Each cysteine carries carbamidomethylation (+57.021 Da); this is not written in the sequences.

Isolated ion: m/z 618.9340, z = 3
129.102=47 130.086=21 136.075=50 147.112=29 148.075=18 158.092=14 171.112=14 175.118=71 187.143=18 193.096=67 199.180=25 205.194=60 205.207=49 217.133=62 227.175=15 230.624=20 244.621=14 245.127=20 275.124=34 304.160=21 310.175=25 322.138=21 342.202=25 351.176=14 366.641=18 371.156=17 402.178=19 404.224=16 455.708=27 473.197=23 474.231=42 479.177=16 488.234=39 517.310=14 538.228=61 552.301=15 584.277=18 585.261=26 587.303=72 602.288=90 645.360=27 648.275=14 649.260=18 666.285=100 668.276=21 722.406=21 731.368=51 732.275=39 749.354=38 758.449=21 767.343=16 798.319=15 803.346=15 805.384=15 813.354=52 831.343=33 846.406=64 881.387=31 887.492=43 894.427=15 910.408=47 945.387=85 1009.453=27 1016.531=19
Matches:
1. FGGM[Oxidation]HADVNPFQTM[Oxidation]DR (confidence 90%)
Modified residues: oxidation on M4 and oxidation on M14
Monoisotopic mass: 1853.7825 Da
Precursor mass error: -1.3 ppm
Intensity explained: 44%
Bond coverage: 7 of 15
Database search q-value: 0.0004
From protein: Myeloid leukemia factor 1 (Mlf1, Q8JZS2)
Protein positions: 77-92
Order not fixed by the main ion series: F1-D7, T13-D15
Identified fragments:
- 158.09: y1-NH3+
- 175.12: y1+
- 366.64: b7++
- 455.71: y7++
- 473.20: b9++
- 474.23: y4-CH4SO+
- 538.23: y4+
- 602.29: y5-CH4SO+
- 648.28: y5-H2O+
- 649.26: y5-NH3+
- 666.29: y5+
- 668.28: b7-CH4SO+
- 732.28: b7+
- 749.35: y6-CH4SO+
- 767.34: b8-CH4SO+
- 803.35: a8+
- 813.35: y6+
- 831.34: b8+
- 846.41: y7-CH4SO+
- 881.39: b9-CH4SO+
- 910.41: y7+
- 945.39: b9+

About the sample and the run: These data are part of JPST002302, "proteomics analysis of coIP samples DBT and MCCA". The sample comes from Mus musculus. The sample: genotype: wild type; treatment: anti-MCCA antibody pull-down. The proteins had been digested by trypsin. Measured on Q Exactive (HCD).